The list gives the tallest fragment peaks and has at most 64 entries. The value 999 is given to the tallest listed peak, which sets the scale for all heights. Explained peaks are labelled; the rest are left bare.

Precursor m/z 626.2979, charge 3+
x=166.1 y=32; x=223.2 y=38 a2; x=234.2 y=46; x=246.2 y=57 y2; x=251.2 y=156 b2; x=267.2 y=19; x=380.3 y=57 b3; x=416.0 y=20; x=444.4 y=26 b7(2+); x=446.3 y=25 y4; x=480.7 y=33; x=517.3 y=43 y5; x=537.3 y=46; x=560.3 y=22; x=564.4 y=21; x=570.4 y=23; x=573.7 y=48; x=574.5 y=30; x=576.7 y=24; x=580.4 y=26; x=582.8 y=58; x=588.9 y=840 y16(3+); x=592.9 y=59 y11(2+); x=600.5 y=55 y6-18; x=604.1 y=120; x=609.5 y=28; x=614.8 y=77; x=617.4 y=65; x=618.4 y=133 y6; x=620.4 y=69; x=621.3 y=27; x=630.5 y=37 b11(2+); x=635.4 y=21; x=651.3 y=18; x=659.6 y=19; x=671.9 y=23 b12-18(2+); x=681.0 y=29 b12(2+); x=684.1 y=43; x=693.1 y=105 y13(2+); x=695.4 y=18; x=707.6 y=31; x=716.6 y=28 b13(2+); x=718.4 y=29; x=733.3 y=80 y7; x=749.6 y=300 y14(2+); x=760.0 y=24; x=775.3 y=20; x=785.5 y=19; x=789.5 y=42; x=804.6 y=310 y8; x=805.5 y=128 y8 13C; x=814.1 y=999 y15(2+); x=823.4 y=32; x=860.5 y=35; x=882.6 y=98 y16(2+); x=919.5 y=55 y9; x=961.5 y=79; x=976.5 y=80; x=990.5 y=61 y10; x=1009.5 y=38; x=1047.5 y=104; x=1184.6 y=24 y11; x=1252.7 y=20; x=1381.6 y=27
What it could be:
  LHELEAH[Carbamidomethyl]ADADTAAEAR (50%)
  LHELEAHAD[Carbamidomethyl]ADTAAEAR (20%)
Too few site-determining ions to place the modification firmly.
Precursor neutral mass: 1875.872 Da

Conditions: Peptides were generated by digestion with trypsin. Analysis was carried out on Orbitrap Fusion Lumos. Low-resolution MS/MS; allow 0.5 m/z on fragment masses.